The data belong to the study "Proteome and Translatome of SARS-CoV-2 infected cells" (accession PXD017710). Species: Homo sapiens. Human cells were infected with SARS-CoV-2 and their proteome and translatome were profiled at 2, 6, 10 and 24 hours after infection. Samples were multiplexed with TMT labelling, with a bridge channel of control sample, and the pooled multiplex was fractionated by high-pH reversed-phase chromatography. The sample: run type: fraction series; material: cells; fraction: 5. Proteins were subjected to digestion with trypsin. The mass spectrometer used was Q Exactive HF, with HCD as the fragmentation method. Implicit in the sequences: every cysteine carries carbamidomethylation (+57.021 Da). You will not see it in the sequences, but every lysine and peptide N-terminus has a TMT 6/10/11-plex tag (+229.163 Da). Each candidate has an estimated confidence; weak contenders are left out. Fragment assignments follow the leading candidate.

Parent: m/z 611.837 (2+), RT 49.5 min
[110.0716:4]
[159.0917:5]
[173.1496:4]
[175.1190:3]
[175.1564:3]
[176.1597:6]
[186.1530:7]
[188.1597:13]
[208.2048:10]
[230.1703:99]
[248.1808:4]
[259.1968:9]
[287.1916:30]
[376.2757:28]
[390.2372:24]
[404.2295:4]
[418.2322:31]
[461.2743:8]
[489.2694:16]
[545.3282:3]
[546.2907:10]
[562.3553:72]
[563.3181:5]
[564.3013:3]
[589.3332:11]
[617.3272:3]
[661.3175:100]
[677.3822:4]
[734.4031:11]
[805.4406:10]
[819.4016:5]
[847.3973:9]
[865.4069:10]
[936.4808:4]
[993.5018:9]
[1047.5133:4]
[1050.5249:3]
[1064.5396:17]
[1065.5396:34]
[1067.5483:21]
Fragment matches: 376.28 is y1 +K; 562.36 is y2 +W; 677.38 is y3 +D; 734.40 is y4 +G; 805.44 is y5 +A; 936.48 is y6 +M; 287.19 is b1 +G; 418.23 is b2 +M; 489.27 is b3 +A; 546.29 is b4 +G; 661.32 is b5 +D; 847.40 is b6 +W; 545.33 is y2-NH3; 259.20 is a1; 390.24 is a2; 461.27 is a3; 819.40 is a6; 159.09 is Imm-W; 230.17 is whole tag
Best candidate: GMAGDWK - confident
Chemical formula: C49[13C]8H89N11[15N]2O14S; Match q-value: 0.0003; Observed mass: 1221.659 Da